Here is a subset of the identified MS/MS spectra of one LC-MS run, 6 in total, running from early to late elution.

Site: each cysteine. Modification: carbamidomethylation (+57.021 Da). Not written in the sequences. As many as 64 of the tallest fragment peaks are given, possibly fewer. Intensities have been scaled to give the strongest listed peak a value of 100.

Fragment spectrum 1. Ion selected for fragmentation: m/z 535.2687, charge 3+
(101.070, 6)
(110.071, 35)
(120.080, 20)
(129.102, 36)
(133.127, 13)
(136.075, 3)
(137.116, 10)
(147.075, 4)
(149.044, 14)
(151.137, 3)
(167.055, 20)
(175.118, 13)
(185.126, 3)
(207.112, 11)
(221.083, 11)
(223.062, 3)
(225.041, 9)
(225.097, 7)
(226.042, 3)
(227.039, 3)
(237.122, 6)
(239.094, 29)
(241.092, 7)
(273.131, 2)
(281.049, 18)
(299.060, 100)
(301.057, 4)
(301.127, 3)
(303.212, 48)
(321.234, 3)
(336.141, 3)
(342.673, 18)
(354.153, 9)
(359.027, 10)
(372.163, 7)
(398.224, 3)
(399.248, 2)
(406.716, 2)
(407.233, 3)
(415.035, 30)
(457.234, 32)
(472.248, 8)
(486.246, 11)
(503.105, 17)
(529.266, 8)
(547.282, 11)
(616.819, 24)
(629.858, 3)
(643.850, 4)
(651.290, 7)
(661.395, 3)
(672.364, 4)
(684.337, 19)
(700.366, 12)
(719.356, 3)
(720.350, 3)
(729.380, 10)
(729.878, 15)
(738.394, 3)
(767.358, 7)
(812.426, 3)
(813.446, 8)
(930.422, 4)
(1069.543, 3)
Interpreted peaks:
- y1 +R, 175.118
- y2 +K, 303.212
- y4 +ED, 547.282
- y5 +H, 684.337
- y5²⁺, 342.673
- y6 +K, 812.426
- y6²⁺, 406.716
- y10²⁺, 616.819
- y11³⁺ +H, 457.234
- y12³⁺ +S, 486.246
- b3 +FSH, 372.163
- b9²⁺, 529.266
- b11²⁺ +ED, 651.290
- y12-NH3²⁺, 720.350
- b3-H2O, 354.153
- a2, 207.112
- immonium H, 110.071
- immonium F, 120.080
- immonium Y, 136.075
Match: FSHYSGLKHEDKR (almost certain, 99%)
From protein: SERPINE1 mRNA-binding protein 1 (SERBP1, Q8NC51) | Residues the ladder does not order: Y4-L7, E10-D11

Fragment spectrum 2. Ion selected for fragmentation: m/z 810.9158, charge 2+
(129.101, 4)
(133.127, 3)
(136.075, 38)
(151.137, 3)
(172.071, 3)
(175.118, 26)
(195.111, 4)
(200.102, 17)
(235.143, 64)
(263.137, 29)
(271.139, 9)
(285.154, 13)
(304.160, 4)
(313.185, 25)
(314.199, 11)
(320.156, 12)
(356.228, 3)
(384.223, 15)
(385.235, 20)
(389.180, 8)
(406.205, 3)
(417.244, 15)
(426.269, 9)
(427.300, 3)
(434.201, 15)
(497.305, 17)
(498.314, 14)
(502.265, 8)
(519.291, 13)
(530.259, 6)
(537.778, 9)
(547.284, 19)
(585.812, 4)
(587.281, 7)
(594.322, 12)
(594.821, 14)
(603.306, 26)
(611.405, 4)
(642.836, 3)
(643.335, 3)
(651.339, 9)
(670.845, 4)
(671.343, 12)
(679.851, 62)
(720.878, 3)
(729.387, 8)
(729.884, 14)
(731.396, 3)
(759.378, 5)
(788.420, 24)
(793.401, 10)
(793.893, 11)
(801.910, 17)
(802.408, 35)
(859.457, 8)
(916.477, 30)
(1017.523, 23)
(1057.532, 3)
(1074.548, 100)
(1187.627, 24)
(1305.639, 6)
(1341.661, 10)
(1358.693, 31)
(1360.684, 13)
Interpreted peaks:
- y1 +R, 175.118
- y2 +E, 304.160
- y3 +L, 417.244
- y5 +GE, 603.306
- y6 +K, 731.396
- y7 +G, 788.420
- y8 +A, 859.457
- y9 +G, 916.477
- y10 +T, 1017.523
- y11 +G, 1074.548
- y11²⁺, 537.778
- y12 +L, 1187.627
- y12²⁺, 594.322
- y13²⁺ +N, 651.339
- y14 +G, 1358.693
- y14²⁺, 679.851
- y15²⁺ +V, 729.387
- b2 +YV, 263.137
- b3 +G, 320.156
- b4 +N, 434.201
- b5 +L, 547.284
- y12-NH3²⁺, 585.812
- y14-NH3, 1341.661
- y14-H2O²⁺, 670.845
- y14-NH3²⁺, 671.343
- y15-NH3²⁺, 720.878
- b5-NH3, 530.259
- b6-NH3, 587.281
- b12-H2O, 1057.532
- a2, 235.143
- a4, 406.205
- a5, 519.291
- parent-H2O²⁺, 801.910
- parent-NH3²⁺, 802.408
- internal GN, 172.071
- internal VGN, 271.139
- internal GNL, 285.154
- internal VGNL, 384.223
- immonium Y, 136.075
- y12²⁺ iso1, 594.821
- y15²⁺ iso1, 729.884
Match: YVGNLGTGAGKGELER (almost certain, 99%)
From protein: Serine/arginine-rich splicing factor 7 (SRSF7, Q16629) | Residues the ladder does not order: G12-E13

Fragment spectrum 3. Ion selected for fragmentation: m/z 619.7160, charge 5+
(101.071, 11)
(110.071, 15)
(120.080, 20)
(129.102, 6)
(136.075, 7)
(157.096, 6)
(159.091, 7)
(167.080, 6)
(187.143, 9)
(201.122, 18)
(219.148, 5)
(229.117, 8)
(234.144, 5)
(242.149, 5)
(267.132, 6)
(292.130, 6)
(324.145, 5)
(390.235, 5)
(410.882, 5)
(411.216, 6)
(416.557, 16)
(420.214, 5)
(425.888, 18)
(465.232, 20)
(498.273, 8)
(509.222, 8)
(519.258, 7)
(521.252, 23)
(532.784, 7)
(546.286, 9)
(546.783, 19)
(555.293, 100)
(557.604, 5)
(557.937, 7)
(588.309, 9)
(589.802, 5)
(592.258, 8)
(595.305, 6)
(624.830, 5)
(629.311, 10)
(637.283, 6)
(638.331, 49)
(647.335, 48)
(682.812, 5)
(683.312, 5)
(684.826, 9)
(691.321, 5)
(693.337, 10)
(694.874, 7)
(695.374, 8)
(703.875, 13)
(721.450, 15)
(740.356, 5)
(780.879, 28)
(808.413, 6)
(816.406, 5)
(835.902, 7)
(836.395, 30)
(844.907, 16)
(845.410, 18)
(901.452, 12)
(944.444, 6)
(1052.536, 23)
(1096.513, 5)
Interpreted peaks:
- y2 +TF, 267.132
- y4 +PT, 465.232
- y7 +TNK, 808.413
- y9 +PF, 1052.536
- y10²⁺ +H, 595.305
- y13²⁺ +GQW, 780.879
- y14²⁺ +Q, 844.907
- y15²⁺ +I, 901.452
- b6²⁺, 390.235
- b8²⁺ +TD, 498.273
- b9²⁺ +N, 555.293
- b11²⁺ +PS, 647.335
- b12²⁺ +I, 703.875
- y14-H2O²⁺, 835.902
- y14-NH3²⁺, 836.395
- b9-H2O²⁺, 546.286
- b9-NH3²⁺, 546.783
- b11-H2O²⁺, 638.331
- b12-H2O²⁺, 694.874
- internal SI, 201.122
- internal IQ, 242.149
- internal WH, 324.145
- internal GQWH, 509.222
- internal PFTNK, 588.309
- immonium Q, 101.071
- immonium H, 110.071
- immonium F, 120.080
- immonium W, 159.091
- b12-H2O²⁺ iso1, 695.374
- y14²⁺ iso1, 845.410
Match: IRKPFHTDNPSIQGQWHPFTNKPTTF (highly likely, 90%)
From protein: Large ribosomal subunit protein mL43 (MRPL43, Q8N983) | Residues the ladder does not order: I1-H6, T7-D8, P10-S11, G14-W16, P18-F19, T20-K22, P23-T24, T25-F26

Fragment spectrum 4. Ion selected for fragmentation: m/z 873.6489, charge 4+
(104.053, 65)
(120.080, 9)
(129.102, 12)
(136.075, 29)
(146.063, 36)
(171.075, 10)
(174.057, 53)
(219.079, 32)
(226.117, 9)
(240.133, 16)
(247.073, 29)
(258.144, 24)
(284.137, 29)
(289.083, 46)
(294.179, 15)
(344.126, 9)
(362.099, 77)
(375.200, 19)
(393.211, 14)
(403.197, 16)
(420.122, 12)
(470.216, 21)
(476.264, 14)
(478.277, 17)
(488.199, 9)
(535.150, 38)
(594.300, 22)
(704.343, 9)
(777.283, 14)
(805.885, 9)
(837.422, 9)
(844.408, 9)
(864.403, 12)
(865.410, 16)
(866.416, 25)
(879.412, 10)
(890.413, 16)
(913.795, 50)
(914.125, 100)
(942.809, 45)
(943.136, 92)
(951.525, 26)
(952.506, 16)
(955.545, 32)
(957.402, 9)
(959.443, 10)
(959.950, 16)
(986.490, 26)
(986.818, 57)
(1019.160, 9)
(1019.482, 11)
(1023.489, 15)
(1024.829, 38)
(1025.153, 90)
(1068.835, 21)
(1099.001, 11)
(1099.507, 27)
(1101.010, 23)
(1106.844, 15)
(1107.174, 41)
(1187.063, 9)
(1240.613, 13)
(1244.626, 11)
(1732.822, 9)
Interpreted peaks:
- y2 +FK, 294.179
- y4 +YH, 594.300
- y6 +KD, 837.422
- y8 +AD, 1023.489
- y13²⁺, 805.885
- y14²⁺ +F, 879.412
- y19²⁺, 1187.063
- y22³⁺ +PLR, 913.795
- y23³⁺ +S, 942.809
- y24³⁺ +M, 986.490
- y25³⁺ +D, 1024.829
- y27³⁺ +DM, 1106.844
- b1 +[Acetyl]-M, 174.057
- b2 +D, 289.083
- b3 +M, 420.122
- b4 +D, 535.150
- y1-H2O, 129.102
- a1, 146.063
- internal DMD, 362.099
- immonium M, 104.053
- immonium F, 120.080
- immonium Y, 136.075
- y22³⁺ iso1, 914.125
- y23³⁺ iso1, 943.136
- y24³⁺ iso1, 986.818
- y27³⁺ iso1, 1107.174
Match: [Acetyl]-MDMDMSPLRPQNYLFGCELKADKDYHFK (highly likely, 90%)
From protein: Nucleophosmin (NPM1, P06748) | Residues the ladder does not order: P7-R9, P10-L14, G16-K20, A21-D22, K23-D24, Y25-H26, F27-K28

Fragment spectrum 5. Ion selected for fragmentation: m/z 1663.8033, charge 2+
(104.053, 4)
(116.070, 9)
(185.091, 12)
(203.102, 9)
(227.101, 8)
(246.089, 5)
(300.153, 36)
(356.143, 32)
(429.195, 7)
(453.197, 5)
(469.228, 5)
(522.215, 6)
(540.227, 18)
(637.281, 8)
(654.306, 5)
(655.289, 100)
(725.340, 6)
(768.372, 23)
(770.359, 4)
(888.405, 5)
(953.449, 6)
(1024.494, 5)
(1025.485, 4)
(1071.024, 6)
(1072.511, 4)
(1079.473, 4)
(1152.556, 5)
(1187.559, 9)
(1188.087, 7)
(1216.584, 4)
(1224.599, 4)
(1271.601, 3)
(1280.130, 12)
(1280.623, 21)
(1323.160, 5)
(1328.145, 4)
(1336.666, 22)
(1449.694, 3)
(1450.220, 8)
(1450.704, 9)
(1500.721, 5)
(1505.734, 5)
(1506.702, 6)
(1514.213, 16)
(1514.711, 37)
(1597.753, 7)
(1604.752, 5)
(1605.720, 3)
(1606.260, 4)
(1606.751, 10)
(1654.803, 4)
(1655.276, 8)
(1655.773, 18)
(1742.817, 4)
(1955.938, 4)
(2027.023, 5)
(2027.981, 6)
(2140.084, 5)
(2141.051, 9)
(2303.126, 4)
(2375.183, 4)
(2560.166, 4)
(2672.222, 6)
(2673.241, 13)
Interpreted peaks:
- y1 +P, 116.070
- y2 +S, 203.102
- y3 +P, 300.153
- y4 +E, 429.195
- y6 +PE, 655.289
- y7 +L, 768.372
- y9 +GQ, 953.449
- y10 +A, 1024.494
- y11 +Y, 1187.559
- y28²⁺, 1606.751
- b3 +GGM, 246.089
- b10, 1079.473
- b14, 1604.752
- b17 +HTL, 1955.938
- b19 +AL, 2140.084
- b20 +Y, 2303.126
- b23²⁺ +AGQ, 1280.130
- b24²⁺ +L, 1336.666
- b26²⁺ +PE, 1449.694
- b27²⁺ +E, 1514.213
- b29²⁺ +PS, 1606.260
- y2-H2O, 185.091
- y5-H2O, 540.227
- y6-H2O, 637.281
- b5-H2O, 469.228
- b8-H2O, 770.359
- b23-NH3²⁺, 1271.601
- b24-NH3²⁺, 1328.145
- b27-NH3²⁺, 1505.734
- b29-NH3²⁺, 1597.753
- parent-H2O²⁺, 1654.803
- parent-NH3²⁺, 1655.276
- internal PE, 227.101
- internal PEE, 356.143
- internal PEEP, 453.197
- immonium M, 104.053
- b23²⁺ iso1, 1280.623
- b27²⁺ iso1, 1514.711
- parent-NH3²⁺ iso1, 1655.773
Match: GGMIQTAEQYQFLHHTLALYAGQLPEEPSP (highly likely, 90%)
From protein: Tyrosine-protein phosphatase non-receptor type 7 (PTPN7, P35236) | Residues the ladder does not order: I4-Y10, Q11-H14, H15-L17, A18-L19, G22-Q23, P25-E26

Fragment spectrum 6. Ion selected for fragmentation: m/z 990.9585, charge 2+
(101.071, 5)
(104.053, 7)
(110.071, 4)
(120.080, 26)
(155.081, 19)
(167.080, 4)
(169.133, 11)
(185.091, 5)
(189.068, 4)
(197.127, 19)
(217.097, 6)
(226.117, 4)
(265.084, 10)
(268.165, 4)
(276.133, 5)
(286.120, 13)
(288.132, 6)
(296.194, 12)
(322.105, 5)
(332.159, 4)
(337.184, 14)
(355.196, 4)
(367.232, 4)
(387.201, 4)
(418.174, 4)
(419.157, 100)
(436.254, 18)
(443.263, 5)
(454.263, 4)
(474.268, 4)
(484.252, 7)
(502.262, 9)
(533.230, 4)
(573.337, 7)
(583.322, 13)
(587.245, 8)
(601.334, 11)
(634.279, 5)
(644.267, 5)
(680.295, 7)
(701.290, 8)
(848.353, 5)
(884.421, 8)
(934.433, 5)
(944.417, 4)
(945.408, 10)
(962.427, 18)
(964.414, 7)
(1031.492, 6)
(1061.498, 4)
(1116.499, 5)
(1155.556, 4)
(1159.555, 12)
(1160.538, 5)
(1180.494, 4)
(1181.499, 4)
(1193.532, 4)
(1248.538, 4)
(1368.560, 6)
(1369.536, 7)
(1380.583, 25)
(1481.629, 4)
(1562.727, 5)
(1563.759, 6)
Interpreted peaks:
- y2 +MN[Deamidated], 265.084
- y3 +G, 322.105
- y4 +P, 419.157
- y6 +PA, 587.245
- y7 +G, 644.267
- y8 +G, 701.290
- y9 +F, 848.353
- y14, 1380.583
- b5, 502.262
- b6 +V, 601.334
- b2-H2O, 217.097
- b3-H2O, 288.132
- b5-H2O, 484.252
- b6-H2O, 583.322
- a5, 474.268
- a6, 573.337
- internal GP, 155.081
- internal PS-H2O, 167.080
- internal PV-CO, 169.133
- internal PS, 185.091
- internal GM, 189.068
- internal PV, 197.127
- internal GPA, 226.117
- internal APV, 268.165
- internal PGM, 286.120
- internal PVV, 296.194
- internal SAPV, 355.196
- internal APVV, 367.232
- internal PSSFN, 533.230
- internal PSSFNF, 680.295
- immonium M, 104.053
- immonium F, 120.080
Match: FSAPVVPSSFNFGGPAPGMN[Deamidated] (highly likely, 90%)
From protein: Importin-7 (IPO7, O95373) | Residues the ladder does not order: F1-V5, P7-N11, P15-A16, M19-N20

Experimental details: Derived from Homo sapiens. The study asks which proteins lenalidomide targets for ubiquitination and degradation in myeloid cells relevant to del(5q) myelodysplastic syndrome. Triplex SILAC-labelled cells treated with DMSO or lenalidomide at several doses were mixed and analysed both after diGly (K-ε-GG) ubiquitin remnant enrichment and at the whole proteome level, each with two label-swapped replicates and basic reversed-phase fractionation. Recorded for this sample: extract: whole proteome; method: triplex SILAC (light/medium/heavy), basic reversed-phase fractionation, Q Exactive; silac mix: light lenalidomide 1 uM, medium lenalidomide 10 uM, heavy DMSO; fraction: 23. MS/MS fragmentation: HCD.